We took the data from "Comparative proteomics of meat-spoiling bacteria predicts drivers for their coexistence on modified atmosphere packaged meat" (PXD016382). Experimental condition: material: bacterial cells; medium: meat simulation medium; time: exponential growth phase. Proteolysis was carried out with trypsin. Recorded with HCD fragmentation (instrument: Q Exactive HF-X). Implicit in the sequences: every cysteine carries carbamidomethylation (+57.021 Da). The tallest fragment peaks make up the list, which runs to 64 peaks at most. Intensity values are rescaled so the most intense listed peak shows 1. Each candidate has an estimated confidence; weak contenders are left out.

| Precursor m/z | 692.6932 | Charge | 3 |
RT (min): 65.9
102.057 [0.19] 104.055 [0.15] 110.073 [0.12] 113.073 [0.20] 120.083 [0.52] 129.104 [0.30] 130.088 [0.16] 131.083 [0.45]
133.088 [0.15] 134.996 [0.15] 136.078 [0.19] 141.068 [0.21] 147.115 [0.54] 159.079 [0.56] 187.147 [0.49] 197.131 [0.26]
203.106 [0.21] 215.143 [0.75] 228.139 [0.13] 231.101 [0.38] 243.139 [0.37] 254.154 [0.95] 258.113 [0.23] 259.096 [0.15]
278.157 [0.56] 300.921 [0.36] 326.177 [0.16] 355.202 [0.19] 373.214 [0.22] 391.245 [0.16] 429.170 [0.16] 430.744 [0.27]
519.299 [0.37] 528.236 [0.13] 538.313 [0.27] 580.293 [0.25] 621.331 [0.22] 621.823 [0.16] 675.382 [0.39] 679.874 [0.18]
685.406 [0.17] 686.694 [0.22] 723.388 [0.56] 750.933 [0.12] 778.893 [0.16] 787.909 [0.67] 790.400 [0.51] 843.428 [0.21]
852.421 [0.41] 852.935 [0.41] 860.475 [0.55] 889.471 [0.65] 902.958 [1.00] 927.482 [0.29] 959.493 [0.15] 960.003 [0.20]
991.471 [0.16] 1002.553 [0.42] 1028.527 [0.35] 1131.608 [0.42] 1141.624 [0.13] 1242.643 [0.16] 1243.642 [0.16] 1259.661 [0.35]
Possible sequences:
* GTLTEESVQEIVDHFIMK (prob. 0.99)
PTMs: none
Elemental formula: C91H146N22O31S
Monoisotopic mass: 2075.0245 Da
Precursor mass error: +16.0 ppm
Matched intensity: 78%
Backbone bonds with an ion: 16 of 17
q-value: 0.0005
Peptide ends: one end was not made by the enzyme
Order not shown by the fragments: G1-T2
Ion assignments:
y1	147.115
y2	278.157
y3	391.245
y4	538.313
y5	675.382
y6	790.400
y7	889.471
y8	1002.553
y9	1131.608
y10	1259.661
y11++	679.874
y12++	723.388
y13++	787.909
y14++	852.421
y15++	902.958
y16++	959.493
b2	159.079
b4	373.214
y1-H2O	129.104
y1-NH3	130.088
y10-NH3	1242.643
y10-H2O++	621.331
y10-NH3++	621.823
y13-H2O++	778.893
y14-H2O++	843.428
b2-H2O	141.068
b3-H2O	254.154
b4-H2O	355.202
a2	131.083
parent-H2O+++	686.694
int(TL-CO)	187.147
int(TL-H2O)	197.131
int(TE-CO)	203.106
int(TL)	215.143
int(VQ)	228.139
int(TE)	231.101
int(EI)	243.139
int(QE)	258.113
int(EE)	259.096
imm E	102.057
imm M	104.055
imm H	110.073
imm F	120.083
y16++ iso1	960.003
y10-NH3 iso1	1243.642